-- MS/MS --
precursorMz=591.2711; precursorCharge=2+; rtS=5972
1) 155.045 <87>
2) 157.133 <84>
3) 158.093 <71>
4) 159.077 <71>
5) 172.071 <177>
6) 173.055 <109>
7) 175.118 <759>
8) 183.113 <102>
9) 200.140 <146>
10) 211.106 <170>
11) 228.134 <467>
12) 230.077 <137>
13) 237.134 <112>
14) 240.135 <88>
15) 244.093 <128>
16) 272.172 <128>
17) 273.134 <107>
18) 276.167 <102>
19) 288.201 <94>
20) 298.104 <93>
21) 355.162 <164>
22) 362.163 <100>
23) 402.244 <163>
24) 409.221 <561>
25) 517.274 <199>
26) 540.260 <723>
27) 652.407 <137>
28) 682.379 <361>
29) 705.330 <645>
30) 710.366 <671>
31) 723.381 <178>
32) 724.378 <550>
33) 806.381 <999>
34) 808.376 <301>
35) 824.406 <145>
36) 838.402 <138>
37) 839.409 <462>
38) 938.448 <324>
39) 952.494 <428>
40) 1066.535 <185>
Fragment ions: 175.118 is y1; 540.260 is y4; 710.366 is y6; 409.221 is y3; 938.448 is y9; 824.406 is y7; 230.077 is internal GDG; 244.093 is b3; 158.093 is y1-NH3
Proposed peptide: AGDGGNGLMSFR
Confidence: confident, 99%
Not ruled out: none in contention
Molecular formula: C48H76N16O17S | Cleavages seen: 6 of 11 | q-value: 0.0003 | Protein: GTPase Obg (obg, Q9HVL8) | Residues: 13-24 | Taxon: Pseudomonas aeruginosa | Precursor neutral mass: 1180.528 Da

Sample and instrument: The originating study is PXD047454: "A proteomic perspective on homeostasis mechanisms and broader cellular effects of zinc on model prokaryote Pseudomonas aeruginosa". Source organism: Pseudomonas aeruginosa PAO1. Proteolysis: trypsin. The experiment used Q Exactive as its mass spectrometer.